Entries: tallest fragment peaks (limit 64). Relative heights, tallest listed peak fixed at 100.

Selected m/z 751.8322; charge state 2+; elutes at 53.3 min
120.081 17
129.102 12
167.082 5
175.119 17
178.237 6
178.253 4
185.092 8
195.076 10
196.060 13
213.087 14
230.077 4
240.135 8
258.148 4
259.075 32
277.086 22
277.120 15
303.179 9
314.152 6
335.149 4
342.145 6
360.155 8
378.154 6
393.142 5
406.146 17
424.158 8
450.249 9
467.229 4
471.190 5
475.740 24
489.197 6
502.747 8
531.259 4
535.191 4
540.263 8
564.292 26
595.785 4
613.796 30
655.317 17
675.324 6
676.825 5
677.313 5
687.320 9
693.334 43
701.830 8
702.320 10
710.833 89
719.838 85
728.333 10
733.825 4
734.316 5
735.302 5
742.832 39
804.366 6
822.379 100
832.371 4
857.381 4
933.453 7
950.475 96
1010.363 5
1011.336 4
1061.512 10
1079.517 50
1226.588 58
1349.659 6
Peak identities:
175.119 → y1
303.179 → y2
450.249 → y3
564.292 → y4
693.334 → y5
822.379 → y6
950.475 → y7
475.740 → y7++
1079.517 → y8
540.263 → y8++
1226.588 → y9
613.796 → y9++
687.320 → y10++
277.086 → b2
424.158 → b3
675.324 → y5-H2O
804.366 → y6-H2O
933.453 → y7-NH3
467.229 → y7-NH3++
1061.512 → y8-H2O
531.259 → y8-H2O++
655.317 → y10-CH4SO++
213.087 → b2-CH4SO
259.075 → b2-H2O
360.155 → b3-CH4SO
406.146 → b3-H2O
489.197 → b4-CH4SO
535.191 → b4-H2O
719.838 → precursor-CH4SO++
742.832 → precursor-H2O++
240.135 → int(EK-H2O)
258.148 → int(EK)
277.120 → int(FE)
120.081 → imm F
Candidate: EM[+15.9949]FEKEENFQR, firm
Calculated mass: 1501.6507 Da
Error: -0.6 ppm
Share of listed intensity explained: 75%
Backbone bonds with an ion: 10 of 10
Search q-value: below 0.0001
From protein: Vitellogenin-6 (vit-6, P18948)
Position in protein: 1519-1529
Species: Caenorhabditis elegans
Measured neutral mass: 1501.650 Da
Order not shown by the fragments: none

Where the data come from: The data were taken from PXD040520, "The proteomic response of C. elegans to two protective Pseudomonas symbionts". The sample analysed here came from Caenorhabditis elegans. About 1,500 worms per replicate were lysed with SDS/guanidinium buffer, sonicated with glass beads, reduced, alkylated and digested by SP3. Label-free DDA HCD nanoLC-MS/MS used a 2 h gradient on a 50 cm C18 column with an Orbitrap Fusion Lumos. The sample was digested using trypsin. Peptides were fragmented with HCD and the spectra were recorded on Orbitrap Fusion Lumos.